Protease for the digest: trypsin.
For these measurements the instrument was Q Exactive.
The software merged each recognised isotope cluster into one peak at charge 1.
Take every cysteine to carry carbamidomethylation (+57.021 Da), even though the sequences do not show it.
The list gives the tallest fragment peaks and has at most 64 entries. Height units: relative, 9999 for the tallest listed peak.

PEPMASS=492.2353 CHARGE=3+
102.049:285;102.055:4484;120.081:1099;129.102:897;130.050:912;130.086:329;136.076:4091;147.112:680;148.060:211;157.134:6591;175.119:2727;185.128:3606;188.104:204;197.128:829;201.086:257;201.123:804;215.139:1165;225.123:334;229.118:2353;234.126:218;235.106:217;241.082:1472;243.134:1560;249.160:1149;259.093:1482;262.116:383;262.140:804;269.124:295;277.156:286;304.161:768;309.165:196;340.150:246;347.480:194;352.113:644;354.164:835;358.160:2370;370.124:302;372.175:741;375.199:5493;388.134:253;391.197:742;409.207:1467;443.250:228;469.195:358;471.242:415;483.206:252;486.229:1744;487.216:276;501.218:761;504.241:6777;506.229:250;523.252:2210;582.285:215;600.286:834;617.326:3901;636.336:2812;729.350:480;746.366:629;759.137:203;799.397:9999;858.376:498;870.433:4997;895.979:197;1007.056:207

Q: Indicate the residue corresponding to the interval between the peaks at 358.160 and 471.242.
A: The distance between the peaks is 113.082, which fits the residue mass of leucine or isoleucine (L/I), 113.084.

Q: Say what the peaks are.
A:
175.119,y1+
304.161,y2+
375.199,y3+
188.104,y3++
504.241,y4+
617.326,y5+
309.165,y5++
746.366,y6+
229.118,b2+
358.160,b3+
471.242,b4+
600.286,b5+
858.376,b7+
487.216,y4-NH3+
729.350,y6-NH3+
340.150,b3-H2O+
201.123,a2+
443.250,a4+
486.229,parent-H2O+++
354.164,internal EEL-H2O
370.124,internal EEE-H2O
372.175,internal EEL
388.134,internal EEE
501.218,internal EELE
102.055,imm. E

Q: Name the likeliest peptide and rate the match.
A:
1) VEELEEELEAER | 0.99

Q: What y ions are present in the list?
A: y1, y2, y3, y4, y5 and y6.